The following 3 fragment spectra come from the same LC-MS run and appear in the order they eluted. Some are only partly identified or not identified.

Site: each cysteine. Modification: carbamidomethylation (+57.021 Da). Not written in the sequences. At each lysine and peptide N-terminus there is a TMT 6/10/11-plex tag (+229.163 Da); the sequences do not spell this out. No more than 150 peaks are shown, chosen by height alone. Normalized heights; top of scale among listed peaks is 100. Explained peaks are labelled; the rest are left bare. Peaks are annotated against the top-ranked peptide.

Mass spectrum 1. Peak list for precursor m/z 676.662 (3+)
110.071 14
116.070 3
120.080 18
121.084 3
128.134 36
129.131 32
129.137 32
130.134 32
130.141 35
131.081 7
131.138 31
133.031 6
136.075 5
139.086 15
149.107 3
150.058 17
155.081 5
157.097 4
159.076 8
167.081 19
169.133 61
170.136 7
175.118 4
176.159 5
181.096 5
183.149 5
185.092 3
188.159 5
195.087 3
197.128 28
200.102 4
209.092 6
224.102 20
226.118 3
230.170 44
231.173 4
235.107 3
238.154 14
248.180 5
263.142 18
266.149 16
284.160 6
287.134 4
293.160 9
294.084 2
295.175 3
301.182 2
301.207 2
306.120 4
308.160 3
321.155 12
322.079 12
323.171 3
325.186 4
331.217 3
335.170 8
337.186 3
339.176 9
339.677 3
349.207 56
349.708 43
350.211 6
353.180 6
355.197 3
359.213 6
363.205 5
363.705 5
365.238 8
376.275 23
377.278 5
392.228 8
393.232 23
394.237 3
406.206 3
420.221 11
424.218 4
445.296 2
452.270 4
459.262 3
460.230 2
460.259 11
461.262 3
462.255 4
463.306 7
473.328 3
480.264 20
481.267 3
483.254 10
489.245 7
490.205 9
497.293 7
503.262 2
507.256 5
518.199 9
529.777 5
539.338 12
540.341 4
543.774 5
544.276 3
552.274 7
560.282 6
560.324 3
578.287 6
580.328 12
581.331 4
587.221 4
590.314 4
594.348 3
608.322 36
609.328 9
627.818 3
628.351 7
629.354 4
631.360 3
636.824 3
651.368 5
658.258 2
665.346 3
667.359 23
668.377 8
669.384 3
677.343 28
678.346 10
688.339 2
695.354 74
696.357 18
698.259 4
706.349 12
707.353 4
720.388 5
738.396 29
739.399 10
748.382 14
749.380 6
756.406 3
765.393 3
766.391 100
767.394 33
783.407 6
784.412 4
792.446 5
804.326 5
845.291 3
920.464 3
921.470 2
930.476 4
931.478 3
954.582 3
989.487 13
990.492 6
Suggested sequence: unidentified

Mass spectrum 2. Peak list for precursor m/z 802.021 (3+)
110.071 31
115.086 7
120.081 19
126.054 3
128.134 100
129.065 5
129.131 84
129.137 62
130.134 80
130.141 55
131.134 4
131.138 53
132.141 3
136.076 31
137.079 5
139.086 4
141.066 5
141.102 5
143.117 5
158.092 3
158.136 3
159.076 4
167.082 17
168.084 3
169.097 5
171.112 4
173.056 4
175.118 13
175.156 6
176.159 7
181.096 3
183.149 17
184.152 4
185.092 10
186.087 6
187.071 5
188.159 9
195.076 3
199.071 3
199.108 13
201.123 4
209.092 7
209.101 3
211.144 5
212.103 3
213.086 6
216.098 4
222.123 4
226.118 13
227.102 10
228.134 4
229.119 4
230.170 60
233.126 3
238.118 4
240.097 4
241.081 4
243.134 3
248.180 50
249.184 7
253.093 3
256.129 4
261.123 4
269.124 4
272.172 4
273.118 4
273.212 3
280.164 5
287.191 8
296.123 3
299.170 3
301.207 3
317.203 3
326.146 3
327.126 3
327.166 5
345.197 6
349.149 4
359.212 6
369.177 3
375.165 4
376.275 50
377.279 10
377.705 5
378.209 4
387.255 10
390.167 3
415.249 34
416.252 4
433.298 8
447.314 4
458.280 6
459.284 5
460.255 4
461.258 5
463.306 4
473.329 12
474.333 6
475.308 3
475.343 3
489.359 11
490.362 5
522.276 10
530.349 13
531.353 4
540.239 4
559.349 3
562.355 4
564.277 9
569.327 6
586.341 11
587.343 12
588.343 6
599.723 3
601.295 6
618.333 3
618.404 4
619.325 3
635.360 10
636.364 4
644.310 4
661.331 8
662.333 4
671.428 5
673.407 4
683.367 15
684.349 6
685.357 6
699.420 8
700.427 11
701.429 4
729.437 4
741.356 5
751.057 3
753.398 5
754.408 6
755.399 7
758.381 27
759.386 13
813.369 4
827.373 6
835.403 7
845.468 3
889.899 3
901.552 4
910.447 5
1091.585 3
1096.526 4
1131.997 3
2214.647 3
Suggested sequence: unknown

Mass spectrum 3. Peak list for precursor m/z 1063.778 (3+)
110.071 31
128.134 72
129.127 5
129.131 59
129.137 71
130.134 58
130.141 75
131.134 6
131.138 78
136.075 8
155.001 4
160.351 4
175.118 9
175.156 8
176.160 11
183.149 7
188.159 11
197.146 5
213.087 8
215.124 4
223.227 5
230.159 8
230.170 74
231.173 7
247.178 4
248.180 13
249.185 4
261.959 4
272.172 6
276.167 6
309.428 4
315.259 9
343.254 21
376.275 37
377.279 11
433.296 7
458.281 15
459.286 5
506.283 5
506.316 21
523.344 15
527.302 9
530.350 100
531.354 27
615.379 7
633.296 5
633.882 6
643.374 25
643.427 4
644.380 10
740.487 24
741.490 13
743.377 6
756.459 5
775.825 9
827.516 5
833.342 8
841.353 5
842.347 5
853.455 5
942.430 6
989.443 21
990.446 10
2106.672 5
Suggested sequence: no confident match

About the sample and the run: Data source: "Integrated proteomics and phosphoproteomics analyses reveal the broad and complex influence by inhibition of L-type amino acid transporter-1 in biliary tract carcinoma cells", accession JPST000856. Sample organism: Homo sapiens. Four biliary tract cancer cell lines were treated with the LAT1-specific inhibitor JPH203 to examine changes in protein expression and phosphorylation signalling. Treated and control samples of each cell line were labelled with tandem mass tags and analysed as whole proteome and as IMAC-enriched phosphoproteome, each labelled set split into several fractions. Conditions of this sample: strain: KKU-213; material: biliary tract cancer cells; extract: IMAC phosphopeptide enrichment. Proteins were proteolysed with trypsin. Tandem mass spectra were obtained on Q Exactive.